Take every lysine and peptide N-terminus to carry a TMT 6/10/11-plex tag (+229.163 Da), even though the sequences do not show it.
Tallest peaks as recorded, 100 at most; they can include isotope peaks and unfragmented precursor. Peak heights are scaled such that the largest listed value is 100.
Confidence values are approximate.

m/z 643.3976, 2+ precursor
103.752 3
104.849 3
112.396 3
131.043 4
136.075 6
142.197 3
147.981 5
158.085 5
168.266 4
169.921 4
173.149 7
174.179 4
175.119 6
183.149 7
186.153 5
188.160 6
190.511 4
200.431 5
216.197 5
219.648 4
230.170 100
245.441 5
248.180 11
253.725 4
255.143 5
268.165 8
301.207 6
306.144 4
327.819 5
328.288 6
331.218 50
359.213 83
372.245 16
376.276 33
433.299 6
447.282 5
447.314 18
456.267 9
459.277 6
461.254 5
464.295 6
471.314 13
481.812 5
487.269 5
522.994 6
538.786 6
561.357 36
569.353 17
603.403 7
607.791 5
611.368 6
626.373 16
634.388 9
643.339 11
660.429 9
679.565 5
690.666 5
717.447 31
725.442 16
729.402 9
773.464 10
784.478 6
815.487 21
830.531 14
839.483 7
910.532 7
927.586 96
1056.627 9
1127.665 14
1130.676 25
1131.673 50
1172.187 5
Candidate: EPLGVNAK (very high, 99%)
Mods: only the fixed ones
Share of listed intensity explained: 58%
Bond coverage: 7 of 7
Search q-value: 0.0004
Stretches of unproven order: none
Peaks accounted for: intact tag at 230.170, y7 at 927.586, b1 at 359.213, a1 at 331.218, y3 at 561.357, y1 at 376.276, y5 at 717.447, y2 at 447.314, b3 at 569.353, b5 at 725.442, b4 at 626.373, y6 at 830.531, b2 at 456.267, precursor-18^2 at 634.388, y4 at 660.429, internal-PLG at 268.165, b6 at 839.483, y7^2 at 464.295

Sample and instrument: Organism(s): Canis lupus familiaris. Conditions of this sample: strain: MDCK-II. Enzymatic digestion was performed using trypsin. MS used: Orbitrap Fusion Lumos.